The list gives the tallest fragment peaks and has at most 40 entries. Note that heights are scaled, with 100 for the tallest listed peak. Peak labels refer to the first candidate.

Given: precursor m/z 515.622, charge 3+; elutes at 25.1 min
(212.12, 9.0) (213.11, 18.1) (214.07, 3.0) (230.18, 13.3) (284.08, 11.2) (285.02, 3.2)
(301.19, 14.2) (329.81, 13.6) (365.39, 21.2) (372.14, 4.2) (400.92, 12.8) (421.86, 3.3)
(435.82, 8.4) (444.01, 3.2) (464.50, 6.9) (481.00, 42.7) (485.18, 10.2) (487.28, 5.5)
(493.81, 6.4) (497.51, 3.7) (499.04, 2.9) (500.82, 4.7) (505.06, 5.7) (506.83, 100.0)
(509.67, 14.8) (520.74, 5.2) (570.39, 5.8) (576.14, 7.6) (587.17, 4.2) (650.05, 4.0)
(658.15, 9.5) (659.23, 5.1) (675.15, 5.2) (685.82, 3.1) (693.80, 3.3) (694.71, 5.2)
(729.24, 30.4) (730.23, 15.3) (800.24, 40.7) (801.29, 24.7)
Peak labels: {"y4": 505.06, "y5": 576.14, "y6": 675.15, "b2": 499.04, "b5^2": 435.82, "b6^2": 485.18, "b7^2": 520.74, "b8^2": 570.39, "b10^2": 685.82, "y6-NH3": 658.15, "parent-H2O^3": 509.67, "y6-NH3 iso1": 659.23}
Proposed peptide: [TMT6plex]-RLNQEVAVC[Carbamidomethyl]AR
Certainty: almost certain
Modified residues: a TMT 6/10/11-plex tag on the N-terminus and carbamidomethylation on C9; Molecular formula: C61[13C]4H114N21[15N]O19S; Monoisotopic mass: 1543.8456 Da; Share of listed intensity explained: 16%; Bonds covered: 6 of 10; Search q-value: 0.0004; Order not fixed by the main ion series: R1-L2, N3-E5, C9-A10

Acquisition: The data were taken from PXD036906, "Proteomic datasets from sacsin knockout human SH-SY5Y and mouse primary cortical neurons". Sample species: Mus musculus. Protein cleavage by trypsin. Fragmentation: CID. Fragment tolerance: 0.5 m/z.